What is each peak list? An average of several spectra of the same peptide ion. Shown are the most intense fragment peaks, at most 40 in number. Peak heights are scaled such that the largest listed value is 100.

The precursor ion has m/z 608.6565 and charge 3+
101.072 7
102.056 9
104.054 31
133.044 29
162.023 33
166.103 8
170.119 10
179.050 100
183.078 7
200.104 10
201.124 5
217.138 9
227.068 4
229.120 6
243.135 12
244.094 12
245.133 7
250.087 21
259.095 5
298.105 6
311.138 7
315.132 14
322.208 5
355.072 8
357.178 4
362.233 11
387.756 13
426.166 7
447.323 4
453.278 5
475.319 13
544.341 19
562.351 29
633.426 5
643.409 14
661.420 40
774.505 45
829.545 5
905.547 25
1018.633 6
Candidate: (+304.21)-GLSVLMLEAQDLAC(+57.02)
Certainty: very high, 99%
Modifications: an iTRAQ 8-plex tag on the N-terminus and carbamidomethylation on C14
Chemical formula: C71[13C]7H134N19[15N]O25S2
Taxon: Escherichia coli
Interpreted peaks: 101.072 = immonium Q; 102.056 = immonium E; 104.054 = immonium M; 133.044 = immonium C(cam); 179.050 = y1; 200.104 = int. AQ; 201.124 = int. LS; 217.138 = int. LM-CO; 229.120 = int. DL; 243.135 = int. LE; 244.094 = int. QD; 245.133 = int. LM; 250.087 = y2; 315.132 = int. AQD; 357.178 = int. QDL; 362.233 = b1; 447.323 = a2; 475.319 = b2; 544.341 = b3-H2O; 562.351 = b3; 633.426 = a4; 643.409 = b4-H2O; 661.420 = b4; 774.505 = b5; 905.547 = b6; 1018.633 = b7

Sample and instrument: The specimen is from Escherichia coli. Dissociation method: HCD.